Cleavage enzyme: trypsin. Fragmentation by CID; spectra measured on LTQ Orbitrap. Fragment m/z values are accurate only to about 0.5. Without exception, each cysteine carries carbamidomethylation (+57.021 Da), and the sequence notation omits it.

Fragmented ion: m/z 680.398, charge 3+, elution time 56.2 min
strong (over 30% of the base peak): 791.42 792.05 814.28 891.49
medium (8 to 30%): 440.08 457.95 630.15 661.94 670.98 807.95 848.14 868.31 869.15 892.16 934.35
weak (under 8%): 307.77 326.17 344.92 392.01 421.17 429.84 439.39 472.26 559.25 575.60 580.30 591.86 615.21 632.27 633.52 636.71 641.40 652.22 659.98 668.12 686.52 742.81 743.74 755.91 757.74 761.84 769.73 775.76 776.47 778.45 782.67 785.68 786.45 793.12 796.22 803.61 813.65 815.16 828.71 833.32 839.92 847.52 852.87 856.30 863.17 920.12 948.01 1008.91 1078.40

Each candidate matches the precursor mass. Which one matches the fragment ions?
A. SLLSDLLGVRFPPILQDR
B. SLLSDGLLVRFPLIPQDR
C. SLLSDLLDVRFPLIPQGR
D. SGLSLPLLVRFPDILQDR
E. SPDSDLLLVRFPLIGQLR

D fits best. Matched b and y fragment ions: 3 for A, 3 for B, 6 for C, 12 for D and 5 for E.

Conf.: firm
Assignments: 580.30 = y9^2+, 630.15 = y10^2+, 686.52 = y11^2+, 791.42 = y13^2+, 848.14 = y14^2+, 891.49 = y15^2+